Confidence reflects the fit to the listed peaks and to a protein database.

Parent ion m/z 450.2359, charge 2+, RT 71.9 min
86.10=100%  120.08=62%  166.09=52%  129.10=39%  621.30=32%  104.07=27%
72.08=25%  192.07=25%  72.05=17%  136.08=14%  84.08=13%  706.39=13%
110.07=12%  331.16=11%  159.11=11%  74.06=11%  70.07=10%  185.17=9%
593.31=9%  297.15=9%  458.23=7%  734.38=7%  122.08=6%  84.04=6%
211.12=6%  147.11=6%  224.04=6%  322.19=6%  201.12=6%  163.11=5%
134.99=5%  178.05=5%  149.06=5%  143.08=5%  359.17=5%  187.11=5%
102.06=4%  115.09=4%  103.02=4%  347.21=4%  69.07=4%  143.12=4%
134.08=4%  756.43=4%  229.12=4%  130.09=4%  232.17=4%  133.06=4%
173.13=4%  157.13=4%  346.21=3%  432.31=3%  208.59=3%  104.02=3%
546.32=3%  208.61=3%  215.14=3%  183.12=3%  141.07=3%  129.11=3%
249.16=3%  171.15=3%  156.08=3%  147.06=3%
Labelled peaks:
  166.09 y1 +F
  359.17 b3 +SDR
  458.23 b4 +V
  621.30 b5 +Y
  734.38 b6 +I
  593.31 a5
  706.39 a6
  72.08 immonium V
  86.10 immonium L/I
  120.08 immonium F
  129.11 immonium R
  136.08 immonium Y
Top hit: SDRVYIF
Estimated probability: 80%
Also possible: -

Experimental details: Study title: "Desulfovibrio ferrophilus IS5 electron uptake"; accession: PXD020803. Origin (species): Desulfovibrio ferrophilus. Sample details: strain: IS5; material: whole cells. Cleavage enzyme: trypsin. MS/MS acquired on Q Exactive HF.